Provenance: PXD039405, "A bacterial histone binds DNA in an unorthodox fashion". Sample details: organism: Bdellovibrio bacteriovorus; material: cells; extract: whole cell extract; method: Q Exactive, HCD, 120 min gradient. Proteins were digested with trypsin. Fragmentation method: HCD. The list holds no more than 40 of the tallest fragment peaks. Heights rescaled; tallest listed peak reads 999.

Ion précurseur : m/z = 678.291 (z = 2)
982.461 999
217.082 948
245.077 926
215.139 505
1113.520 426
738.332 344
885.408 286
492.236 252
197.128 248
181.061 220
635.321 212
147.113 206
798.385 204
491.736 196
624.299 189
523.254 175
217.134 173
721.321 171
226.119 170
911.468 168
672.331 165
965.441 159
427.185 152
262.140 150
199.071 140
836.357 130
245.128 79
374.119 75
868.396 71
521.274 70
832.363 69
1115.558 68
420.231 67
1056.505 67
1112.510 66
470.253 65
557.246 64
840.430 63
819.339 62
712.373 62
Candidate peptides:
  DEEPFNTNFDK (99%)
Mods: none | Measured neutral mass: 1354.567 Da
Fragment assignments:
mz,ion
147.113,y1
262.140,y2
523.254,y4
624.299,y5
885.408,y7
982.461,y8
491.736,y8^2+
245.077,b2
374.119,b3
721.321,y6-NH3
965.441,y8-NH3
217.082,a2
217.134,int(PF-CO)
245.128,int(PF)